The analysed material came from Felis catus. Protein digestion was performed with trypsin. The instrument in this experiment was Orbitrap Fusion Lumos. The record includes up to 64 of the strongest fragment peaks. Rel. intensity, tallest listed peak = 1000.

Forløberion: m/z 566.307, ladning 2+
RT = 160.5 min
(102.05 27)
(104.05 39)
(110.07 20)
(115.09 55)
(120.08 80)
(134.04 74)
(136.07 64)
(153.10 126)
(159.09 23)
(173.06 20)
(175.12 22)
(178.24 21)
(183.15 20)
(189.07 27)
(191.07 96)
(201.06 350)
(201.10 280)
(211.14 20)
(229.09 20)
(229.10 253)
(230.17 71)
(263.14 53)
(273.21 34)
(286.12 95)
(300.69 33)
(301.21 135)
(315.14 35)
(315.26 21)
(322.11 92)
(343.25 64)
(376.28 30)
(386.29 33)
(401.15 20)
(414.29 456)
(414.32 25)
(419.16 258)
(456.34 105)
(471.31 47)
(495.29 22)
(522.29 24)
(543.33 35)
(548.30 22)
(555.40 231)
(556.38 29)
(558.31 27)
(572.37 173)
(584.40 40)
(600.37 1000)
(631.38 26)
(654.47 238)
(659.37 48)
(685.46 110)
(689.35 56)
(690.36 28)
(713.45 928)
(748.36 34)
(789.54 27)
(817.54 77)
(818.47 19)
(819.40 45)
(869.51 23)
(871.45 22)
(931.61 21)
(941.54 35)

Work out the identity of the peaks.
- imm M, 104.05
- y_1, 134.04
- imm W, 159.09
- y_2-H2O, 173.06
- internal-LP-CO, 183.15
- internal-MG, 189.07
- y_2, 191.07
- internal-PM-CO, 201.10
- internal-LP, 211.14
- internal-PM, 229.10
- whole tag, 230.17
- a_1, 273.21
- internal-PMG, 286.12
- b_1, 301.21
- y_3, 322.11
- a_2, 386.29
- y_4-H2O, 401.15
- b_2, 414.29
- y_4, 419.16
- a_3, 572.37
- b_3, 600.37
- a_4, 685.46
- b_4, 713.45
- b_6, 941.54

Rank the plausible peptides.
(tmt)-ALWLPMGD
P(correct): 0.99

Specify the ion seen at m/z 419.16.
m/z 419.16 is identified as y_4, representing the last 4 residues (PMGD), charge 1+.

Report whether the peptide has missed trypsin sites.
No missed cleavages.